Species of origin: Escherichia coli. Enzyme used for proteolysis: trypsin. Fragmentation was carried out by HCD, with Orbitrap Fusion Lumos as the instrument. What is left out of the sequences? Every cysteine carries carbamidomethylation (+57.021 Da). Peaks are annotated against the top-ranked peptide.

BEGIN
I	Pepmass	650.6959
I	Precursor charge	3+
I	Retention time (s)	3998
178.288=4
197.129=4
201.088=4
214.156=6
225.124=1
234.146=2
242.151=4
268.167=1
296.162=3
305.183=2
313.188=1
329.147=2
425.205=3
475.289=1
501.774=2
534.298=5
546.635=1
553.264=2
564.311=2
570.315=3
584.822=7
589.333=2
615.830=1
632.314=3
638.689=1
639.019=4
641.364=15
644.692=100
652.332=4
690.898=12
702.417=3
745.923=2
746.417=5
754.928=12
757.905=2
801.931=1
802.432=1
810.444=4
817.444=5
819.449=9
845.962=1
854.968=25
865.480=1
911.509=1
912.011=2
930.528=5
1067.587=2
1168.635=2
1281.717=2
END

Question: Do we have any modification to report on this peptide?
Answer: No reportable modification.

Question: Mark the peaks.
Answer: 234.146: y2 +SK | 305.183: y3 +A | 475.289: y5 +GI | 589.333: y6 +N | 702.417: y7 +L | 817.444: y8 +D | 930.528: y9 +L | 1067.587: y10 +H | 534.298: y10²⁺ | 1168.635: y11 +T | 584.822: y11²⁺ | 1281.717: y12 +L | 641.364: y12²⁺ | 690.898: y13²⁺ +V | 754.928: y14²⁺ +Q | 819.449: y15²⁺ +E | 546.635: y15³⁺ | 854.968: y16²⁺ +A | 570.315: y16³⁺ | 911.509: y17²⁺ +L | 242.151: b2 +QL | 313.188: b3 +A | 745.923: y14-H2O²⁺ | 746.417: y14-NH3²⁺ | 810.444: y15-H2O²⁺ | 845.962: y16-H2O²⁺ | 225.124: b2-NH3 | 296.162: b3-NH3 | 425.205: b4-NH3 | 553.264: b5-NH3 | 652.332: b6-NH3 | 865.480: b8-H2O | 501.774: b9-H2O²⁺ | 615.830: b11-H2O²⁺ | 757.905: b14-H2O²⁺ | 214.156: a2 | 644.692: parent-H2O³⁺ | 201.088: internal AE | 329.147: internal AEQ | 912.011: y17²⁺ 13C

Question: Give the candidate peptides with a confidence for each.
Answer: QLAEQVLTHLDLNGIASK 0.99